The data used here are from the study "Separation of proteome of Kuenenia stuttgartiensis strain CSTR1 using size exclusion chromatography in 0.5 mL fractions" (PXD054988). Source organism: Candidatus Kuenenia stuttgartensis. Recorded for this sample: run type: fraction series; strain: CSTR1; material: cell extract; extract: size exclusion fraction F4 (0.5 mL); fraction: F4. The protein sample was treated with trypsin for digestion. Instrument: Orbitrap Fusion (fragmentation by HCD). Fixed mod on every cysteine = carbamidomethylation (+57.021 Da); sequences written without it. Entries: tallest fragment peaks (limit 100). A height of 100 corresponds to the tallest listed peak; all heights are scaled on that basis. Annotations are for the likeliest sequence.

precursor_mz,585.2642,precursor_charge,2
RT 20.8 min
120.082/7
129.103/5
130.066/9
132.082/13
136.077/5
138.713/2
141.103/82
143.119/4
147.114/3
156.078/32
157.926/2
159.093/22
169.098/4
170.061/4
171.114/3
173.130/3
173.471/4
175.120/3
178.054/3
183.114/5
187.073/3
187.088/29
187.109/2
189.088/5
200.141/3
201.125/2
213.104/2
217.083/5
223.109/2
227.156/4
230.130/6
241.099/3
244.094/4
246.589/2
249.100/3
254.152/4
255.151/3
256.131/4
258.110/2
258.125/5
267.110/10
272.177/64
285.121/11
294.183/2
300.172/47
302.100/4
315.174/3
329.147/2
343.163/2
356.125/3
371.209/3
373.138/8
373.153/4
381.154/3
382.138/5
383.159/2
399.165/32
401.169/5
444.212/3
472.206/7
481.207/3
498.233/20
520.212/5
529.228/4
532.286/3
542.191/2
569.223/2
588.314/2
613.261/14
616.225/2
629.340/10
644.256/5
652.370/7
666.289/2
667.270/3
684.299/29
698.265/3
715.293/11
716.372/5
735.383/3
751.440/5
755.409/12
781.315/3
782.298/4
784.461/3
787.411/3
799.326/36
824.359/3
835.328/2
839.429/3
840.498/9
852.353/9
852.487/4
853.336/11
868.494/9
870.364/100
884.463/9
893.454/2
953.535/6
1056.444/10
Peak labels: 870.36 y8; 272.18 a2; 300.17 b2; 799.33 y7; 399.17 y3; 156.08 y1; 684.30 y6; 159.09 W immonium; 498.23 y4; 613.26 y5; 285.12 y2; 853.34 y8-NH3; 1056.44 y9; 267.11 y2-H2O; 852.35 y8-H2O; 373.14 internal ADAD; 230.13 internal WA-CO; 520.21 y9-NH3^2; 382.14 y3-NH3; 258.13 internal WA; 401.17 internal DADV; 373.15 internal WAD; 244.09 internal NE; 782.30 y7-NH3; 302.10 internal DAD; 371.21 b3; 187.07 internal AD; 781.32 y7-H2O; 481.21 y4-NH3; 667.27 y6-NH3; 381.15 y3-H2O; 343.16 internal VNE; 258.11 internal ADA; 329.15 internal DVN; 666.29 y6-H2O
Interpretation: LWADADVNEH (0.99)
Chemical formula: C51H72N14O18
Error: -0.9 ppm
Intensity explained: 58%
Backbone bonds with an ion: 9 of 9
Residues whose order the peaks leave open: none